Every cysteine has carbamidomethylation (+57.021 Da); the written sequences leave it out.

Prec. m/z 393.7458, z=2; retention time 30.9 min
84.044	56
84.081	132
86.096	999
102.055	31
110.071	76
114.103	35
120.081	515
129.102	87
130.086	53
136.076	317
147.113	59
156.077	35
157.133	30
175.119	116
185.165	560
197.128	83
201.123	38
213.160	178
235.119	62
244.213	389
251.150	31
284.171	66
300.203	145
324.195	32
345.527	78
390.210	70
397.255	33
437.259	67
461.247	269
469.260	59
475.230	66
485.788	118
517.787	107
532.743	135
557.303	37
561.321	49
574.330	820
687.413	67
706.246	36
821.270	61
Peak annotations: 175.12 [y1 +R]; 390.21 [y3 +TN]; 461.25 [y4 +A]; 574.33 [y5 +I]; 687.41 [y6 +I]; 213.16 [b2 +VI]; 557.30 [y5-NH3]; 185.17 [a2]; 86.10 [imm(L/I)]
Suggested sequence: VIIATNR
Confidence in the match: 0.99
Molecular formula: C34H63N11O10
Mass error: +1.4 ppm
Bonds covered: 5 of 6
From protein: 26S protease regulatory subunit, putative (EHI_180350, C4M285)
Residues: 297-303
Protein's organism: Entamoeba histolytica
Stretches of unproven order: T5-N6

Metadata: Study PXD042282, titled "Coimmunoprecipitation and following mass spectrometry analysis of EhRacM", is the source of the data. Taxonomy: Entamoeba histolytica HM-1:IMSS. Proteolysis: trypsin. What were the spectra measured on? Orbitrap Fusion Lumos.